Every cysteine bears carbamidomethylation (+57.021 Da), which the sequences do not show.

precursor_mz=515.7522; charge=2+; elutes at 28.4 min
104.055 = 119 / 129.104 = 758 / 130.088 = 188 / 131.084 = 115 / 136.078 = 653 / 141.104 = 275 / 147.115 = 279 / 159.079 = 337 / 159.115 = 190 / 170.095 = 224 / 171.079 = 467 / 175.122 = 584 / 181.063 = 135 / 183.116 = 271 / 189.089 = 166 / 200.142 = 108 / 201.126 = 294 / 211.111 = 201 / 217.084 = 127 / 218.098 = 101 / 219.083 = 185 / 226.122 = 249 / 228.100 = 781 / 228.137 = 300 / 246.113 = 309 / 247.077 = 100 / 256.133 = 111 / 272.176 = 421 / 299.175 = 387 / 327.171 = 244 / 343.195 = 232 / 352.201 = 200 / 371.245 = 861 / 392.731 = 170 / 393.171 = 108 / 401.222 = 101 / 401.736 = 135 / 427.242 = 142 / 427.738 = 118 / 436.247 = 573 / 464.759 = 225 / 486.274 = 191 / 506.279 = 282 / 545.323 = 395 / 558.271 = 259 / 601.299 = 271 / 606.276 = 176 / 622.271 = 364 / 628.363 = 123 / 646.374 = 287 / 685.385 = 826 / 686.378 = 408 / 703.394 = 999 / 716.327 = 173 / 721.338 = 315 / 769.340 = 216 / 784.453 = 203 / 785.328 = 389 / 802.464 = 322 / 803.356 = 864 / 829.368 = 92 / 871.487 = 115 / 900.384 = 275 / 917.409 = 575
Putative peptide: INSDDDPVR (almost certain)
Formula: C41H67N13O18; Calculated monoisotopic mass: 1029.4727 Da; Bonds covered: 7 of 8; Precursor neutral mass: 1029.490 Da
Explained peaks: y1 175.122, y3 371.245, y4 486.274, y5 601.299, y6 716.327, y7 803.356, y8 917.409, b2 228.137, y8-NH3 900.384, b2-NH3 211.111, a2 200.142

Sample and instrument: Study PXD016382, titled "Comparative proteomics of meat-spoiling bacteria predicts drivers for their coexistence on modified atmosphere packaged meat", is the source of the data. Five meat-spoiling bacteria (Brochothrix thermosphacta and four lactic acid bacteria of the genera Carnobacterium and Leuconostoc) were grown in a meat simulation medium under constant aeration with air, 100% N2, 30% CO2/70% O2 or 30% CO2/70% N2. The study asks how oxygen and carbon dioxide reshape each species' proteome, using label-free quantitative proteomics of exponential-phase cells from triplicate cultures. Sample details: material: bacterial cells; medium: meat simulation medium; time: exponential growth phase. The proteins underwent trypsin digestion. Spectra from Q Exactive HF-X, fragmentation method HCD.